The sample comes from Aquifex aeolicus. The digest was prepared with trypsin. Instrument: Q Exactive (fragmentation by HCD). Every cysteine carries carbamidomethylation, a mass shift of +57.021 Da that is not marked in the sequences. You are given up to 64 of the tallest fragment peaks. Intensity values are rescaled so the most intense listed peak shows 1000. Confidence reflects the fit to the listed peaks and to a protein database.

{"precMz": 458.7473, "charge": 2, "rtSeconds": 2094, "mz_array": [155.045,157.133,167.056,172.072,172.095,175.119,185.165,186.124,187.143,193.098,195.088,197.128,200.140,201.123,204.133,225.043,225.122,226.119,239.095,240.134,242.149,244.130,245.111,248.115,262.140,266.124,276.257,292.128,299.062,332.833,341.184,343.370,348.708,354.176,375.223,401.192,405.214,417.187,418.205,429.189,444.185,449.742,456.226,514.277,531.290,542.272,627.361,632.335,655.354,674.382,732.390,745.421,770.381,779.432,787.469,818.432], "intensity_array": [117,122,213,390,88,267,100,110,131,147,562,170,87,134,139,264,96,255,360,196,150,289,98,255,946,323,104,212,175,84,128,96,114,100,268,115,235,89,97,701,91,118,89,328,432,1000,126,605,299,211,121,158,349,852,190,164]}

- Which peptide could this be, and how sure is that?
  HGAYLLDK
How sure: probable

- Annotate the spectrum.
  * 542.272 = b5
* 262.140 = y2
* 779.432 = y7
* 429.189 = b4
* 195.088 = b2
* 770.381 = b7
* 514.277 = a5
* 266.124 = b3
* 655.354 = b6
* 244.130 = y2-H2O
* 375.223 = y3
* 248.115 = b3-H2O
* 405.214 = int GAYL
* 292.128 = int GAY
* 627.361 = a6
* 449.742 = precursor-H2O^2
* 401.192 = a4
* 245.111 = y2-NH3